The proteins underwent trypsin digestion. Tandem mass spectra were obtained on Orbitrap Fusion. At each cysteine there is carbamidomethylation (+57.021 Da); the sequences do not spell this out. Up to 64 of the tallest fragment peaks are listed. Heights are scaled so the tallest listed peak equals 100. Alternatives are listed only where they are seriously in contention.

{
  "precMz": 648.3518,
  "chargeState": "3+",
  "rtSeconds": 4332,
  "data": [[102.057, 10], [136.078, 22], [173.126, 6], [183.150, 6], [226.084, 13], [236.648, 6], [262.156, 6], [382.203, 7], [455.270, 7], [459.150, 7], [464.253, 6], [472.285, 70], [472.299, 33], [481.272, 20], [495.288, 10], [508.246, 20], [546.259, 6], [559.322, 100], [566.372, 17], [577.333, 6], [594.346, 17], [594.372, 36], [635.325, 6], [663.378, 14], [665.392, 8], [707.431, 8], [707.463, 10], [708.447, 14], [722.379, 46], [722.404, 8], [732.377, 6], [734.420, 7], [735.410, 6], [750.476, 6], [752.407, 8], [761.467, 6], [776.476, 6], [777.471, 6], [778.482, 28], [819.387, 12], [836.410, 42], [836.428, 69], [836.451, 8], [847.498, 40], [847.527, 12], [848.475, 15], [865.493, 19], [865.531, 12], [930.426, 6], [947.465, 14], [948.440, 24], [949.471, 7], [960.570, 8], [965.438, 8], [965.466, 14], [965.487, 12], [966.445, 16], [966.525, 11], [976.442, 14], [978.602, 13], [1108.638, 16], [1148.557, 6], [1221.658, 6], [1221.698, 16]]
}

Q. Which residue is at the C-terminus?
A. Arginine, i.e. R.

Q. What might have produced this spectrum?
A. LPNGLVIASLENYSPISR (99%)

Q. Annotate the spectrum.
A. 559.322 = y5, 472.285 = y4, 836.428 = y7, 722.379 = y6, 847.498 = b9-18, 594.372 = b6, 778.482 = b8, 948.440 = y8-17, 136.078 = immonium Y, 1221.698 = b12, 848.475 = b9-17, 947.465 = y8-18, 965.466 = y8, 978.602 = b10, 819.387 = y7-17, 865.531 = b9, 495.288 = b5, 960.570 = b10-18, 707.431 = b7, 455.270 = y4-17, 382.203 = b4, 577.333 = b6-17, 183.150 = a2, 236.648 = y4(2+), 262.156 = y2, 761.467 = b8-17, 1148.557 = y10-17